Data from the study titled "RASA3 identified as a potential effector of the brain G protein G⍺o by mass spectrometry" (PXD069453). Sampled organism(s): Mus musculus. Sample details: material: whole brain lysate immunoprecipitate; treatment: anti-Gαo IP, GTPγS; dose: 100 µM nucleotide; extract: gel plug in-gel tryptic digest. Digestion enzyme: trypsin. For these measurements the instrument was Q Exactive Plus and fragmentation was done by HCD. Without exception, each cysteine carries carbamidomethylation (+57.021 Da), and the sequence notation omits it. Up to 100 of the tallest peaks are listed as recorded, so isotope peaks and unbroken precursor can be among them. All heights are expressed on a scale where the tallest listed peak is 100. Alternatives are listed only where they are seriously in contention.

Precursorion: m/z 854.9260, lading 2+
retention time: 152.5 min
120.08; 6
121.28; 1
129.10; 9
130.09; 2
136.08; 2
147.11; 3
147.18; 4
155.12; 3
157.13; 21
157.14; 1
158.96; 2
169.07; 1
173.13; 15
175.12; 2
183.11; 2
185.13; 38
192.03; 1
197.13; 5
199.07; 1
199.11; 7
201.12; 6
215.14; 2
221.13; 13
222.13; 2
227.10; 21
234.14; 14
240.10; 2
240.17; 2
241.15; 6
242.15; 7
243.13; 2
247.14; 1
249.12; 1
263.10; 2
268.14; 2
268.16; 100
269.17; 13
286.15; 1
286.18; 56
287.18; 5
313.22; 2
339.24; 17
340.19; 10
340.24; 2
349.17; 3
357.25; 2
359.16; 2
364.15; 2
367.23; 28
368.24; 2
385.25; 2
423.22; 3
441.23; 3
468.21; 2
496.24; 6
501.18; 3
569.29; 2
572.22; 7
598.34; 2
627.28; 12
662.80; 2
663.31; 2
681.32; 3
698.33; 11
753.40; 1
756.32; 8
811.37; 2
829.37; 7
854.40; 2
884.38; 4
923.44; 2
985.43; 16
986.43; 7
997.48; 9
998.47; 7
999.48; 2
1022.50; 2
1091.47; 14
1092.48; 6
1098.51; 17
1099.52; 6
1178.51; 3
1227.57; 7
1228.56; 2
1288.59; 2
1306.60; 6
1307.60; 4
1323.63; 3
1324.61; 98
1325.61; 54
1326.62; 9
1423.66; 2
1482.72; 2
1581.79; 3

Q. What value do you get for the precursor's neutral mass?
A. Neutral mass: 1707.837 Da; formula: (m/z − 1.00728) × 2.

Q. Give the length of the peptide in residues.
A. Its length is 15 residues.

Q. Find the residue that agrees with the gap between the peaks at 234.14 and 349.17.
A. The distance between the peaks is 115.03, which fits the residue mass of aspartate (D), 115.03.

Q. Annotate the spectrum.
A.
147.11  y1
234.14  y2
349.17  y3
496.24  y4
627.28  y5
756.32  y6
884.38  y7
985.43  y8
1098.51  y9
1227.57  y10
1324.61  y11
662.80  y11^2
1423.66  y12
185.13  b2
286.18  b3
385.25  b4
129.10  y1-H2O
130.09  y1-NH3
1306.60  y11-H2O
268.16  b3-H2O
367.23  b4-H2O
157.13  a2
357.25  a4
173.13  internal TV-CO
183.11  internal TV-H2O
197.13  internal VP
199.11  internal PE-CO
201.12  internal TV
215.14  internal LT
227.10  internal PE
243.13  internal EL
263.10  internal FD
340.19  internal PEL
359.16  internal TQQ[+0.9840]
441.23  internal PELT
569.29  internal PELTQ
698.33  internal PELTQQ[+0.9840]
120.08  immonium F
269.17  b3-H2O iso1
287.18  b3 iso1
368.24  b4-H2O iso1
663.31  y11^2 iso1
986.43  y8 iso1
1099.52  y9 iso1
1228.56  y10 iso1
1307.60  y11-H2O iso1
1325.61  y11 iso1
1326.62  y11 iso2

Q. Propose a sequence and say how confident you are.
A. ALTVPELTQQ[+0.9840]MFDSK
Chance of being right: 98%

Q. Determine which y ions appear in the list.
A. y1, y2, y3, y4, y5, y6, y7, y8, y9, y10, y11 and y12.

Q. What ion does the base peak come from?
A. m/z 268.16 corresponds to b3-H2O, i.e. the first 3 residues (ALT), charge 1+ after loss of water.

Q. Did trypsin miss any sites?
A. No.

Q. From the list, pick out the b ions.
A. b2, b3 and b4.